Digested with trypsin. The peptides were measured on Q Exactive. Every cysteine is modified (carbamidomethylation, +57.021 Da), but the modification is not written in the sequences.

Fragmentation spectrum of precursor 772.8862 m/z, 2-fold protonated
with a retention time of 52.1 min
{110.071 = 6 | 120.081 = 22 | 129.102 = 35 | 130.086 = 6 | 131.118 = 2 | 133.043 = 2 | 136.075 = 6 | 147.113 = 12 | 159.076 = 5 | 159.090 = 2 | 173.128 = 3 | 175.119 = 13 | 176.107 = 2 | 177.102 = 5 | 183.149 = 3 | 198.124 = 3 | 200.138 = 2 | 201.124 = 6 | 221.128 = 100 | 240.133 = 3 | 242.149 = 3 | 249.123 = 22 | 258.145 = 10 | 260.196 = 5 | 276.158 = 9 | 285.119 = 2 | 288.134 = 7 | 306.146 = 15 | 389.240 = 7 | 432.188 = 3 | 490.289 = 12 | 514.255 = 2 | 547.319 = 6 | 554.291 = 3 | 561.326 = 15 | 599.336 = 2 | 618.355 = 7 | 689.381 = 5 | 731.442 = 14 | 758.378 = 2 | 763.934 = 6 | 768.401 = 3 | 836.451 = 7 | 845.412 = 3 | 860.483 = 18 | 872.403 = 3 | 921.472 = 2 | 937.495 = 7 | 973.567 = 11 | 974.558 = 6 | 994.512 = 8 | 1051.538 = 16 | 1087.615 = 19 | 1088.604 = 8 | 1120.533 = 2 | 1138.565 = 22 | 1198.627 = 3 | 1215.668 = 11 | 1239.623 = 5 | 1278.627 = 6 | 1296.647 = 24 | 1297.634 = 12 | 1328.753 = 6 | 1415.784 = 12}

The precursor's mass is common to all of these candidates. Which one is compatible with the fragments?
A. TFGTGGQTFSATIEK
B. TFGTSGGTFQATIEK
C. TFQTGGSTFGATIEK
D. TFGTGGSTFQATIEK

B = TFGTSGGTFQATIEK. How many b and y ions match? 10 for A, 15 for B, 8 for C and 13 for D.

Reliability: firm
Peak assignments: y1 = 147.113, y2 = 276.158, y3 = 389.240, y4 = 490.289, y5 = 561.326, y6 = 689.381, y7 = 836.451, y8 = 937.495, y9 = 994.512, y10 = 1051.538, y11 = 1138.565, y12 = 1239.623, y13 = 1296.647, b2 = 249.123, b3 = 306.146, y1-H2O = 129.102, y1-NH3 = 130.086, y2-H2O = 258.145, y13-H2O = 1278.627, b3-H2O = 288.134, a2 = 221.128, int. GT = 159.076, F immonium = 120.081